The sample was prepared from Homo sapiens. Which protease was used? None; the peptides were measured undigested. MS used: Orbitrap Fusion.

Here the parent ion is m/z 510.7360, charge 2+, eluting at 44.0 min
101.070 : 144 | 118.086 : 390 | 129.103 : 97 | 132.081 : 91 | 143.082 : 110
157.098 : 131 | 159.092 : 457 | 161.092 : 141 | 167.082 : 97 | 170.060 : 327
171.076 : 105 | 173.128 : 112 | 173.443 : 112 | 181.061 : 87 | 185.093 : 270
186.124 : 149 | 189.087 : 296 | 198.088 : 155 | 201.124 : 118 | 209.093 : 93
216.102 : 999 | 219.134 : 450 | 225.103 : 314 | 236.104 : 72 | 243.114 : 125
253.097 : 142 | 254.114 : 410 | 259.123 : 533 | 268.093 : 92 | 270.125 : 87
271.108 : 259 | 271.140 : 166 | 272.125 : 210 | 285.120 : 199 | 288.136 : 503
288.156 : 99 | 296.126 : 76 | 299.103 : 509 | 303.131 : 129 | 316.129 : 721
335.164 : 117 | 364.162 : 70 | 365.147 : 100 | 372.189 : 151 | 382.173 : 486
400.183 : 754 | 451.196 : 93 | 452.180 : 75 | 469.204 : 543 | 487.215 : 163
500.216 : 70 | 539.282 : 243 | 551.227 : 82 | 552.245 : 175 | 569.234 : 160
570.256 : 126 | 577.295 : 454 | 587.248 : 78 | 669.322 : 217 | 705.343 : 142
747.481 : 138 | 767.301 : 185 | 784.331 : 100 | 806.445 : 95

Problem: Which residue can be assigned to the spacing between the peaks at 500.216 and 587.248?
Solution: The interval measures 87.032 and matches serine (S), residue mass 87.032.

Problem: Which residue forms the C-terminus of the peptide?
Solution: Valine, V.

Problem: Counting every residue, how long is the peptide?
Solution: 9 residues.

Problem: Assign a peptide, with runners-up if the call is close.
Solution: {"WEPSSQSTV": 0.99}

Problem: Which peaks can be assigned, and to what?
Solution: 101.070 is immonium Q | 118.086 is y_1 | 159.092 is immonium W | 201.124 is y_2-H2O | 219.134 is y_2 | 254.114 is internal-PSS-H2O | 272.125 is internal-PSS | 285.120 is internal-SSQ-H2O | 288.136 is a_2 | 288.156 is y_3-H2O | 303.131 is internal-SSQ | 316.129 is b_2 | 400.183 is internal-PSSQ | 487.215 is internal-PSSQS | 500.216 is b_4 | 569.234 is b_5-H2O | 587.248 is b_5 | 705.343 is y_7 | 784.331 is b_7-H2O

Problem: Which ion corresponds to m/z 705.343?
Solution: The peak at m/z 705.343 is y_7: the last 7 residues (PSSQSTV), charge 1+.